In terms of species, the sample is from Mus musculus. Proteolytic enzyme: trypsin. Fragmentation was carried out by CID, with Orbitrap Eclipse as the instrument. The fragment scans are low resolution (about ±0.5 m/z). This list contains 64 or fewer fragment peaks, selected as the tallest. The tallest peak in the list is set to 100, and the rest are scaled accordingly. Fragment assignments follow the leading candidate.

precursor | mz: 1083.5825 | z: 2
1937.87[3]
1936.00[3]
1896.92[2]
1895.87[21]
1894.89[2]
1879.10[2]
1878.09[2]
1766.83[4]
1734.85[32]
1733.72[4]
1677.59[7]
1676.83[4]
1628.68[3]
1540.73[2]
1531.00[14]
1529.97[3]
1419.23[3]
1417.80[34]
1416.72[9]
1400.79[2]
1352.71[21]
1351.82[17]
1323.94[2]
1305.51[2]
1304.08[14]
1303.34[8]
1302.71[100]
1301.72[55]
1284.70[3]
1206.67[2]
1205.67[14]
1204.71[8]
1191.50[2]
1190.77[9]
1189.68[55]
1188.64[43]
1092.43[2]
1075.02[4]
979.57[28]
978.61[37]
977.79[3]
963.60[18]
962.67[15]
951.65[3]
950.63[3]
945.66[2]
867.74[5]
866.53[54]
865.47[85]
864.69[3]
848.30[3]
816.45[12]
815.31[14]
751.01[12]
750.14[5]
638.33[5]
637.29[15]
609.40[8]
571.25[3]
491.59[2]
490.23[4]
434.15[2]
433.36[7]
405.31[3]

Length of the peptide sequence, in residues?
Residue count: 16.

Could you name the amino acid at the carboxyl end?
Arginine (R).

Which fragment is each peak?
571.25	y5
815.31	y7 +PF
962.67	y8 +F
1188.64	y10 +PE
1301.72	y11 +L
1416.72	y12 +D
1529.97	y13 +I
1676.83	y14 +F
433.36	b1 +(+304.21)-Q
490.23	b2 +G
637.29	b3 +F
865.47	b5 +ID
978.61	b6 +L
1204.71	b8 +PE
1351.82	b9 +F
1894.89	b14
1284.70	y11-NH3
1878.09	b14-NH3
405.31	a1
609.40	a3
950.63	a6
638.33	b3 iso1
866.53	b5 iso1
979.57	b6 iso1
1879.10	b14-NH3 iso1

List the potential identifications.
- (+304.21)-QGFIDLPEFPFGLEPR - 99%

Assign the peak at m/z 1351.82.
At m/z 1351.82: b9, corresponding to the first 9 residues (QGFIDLPEF), charge 1+.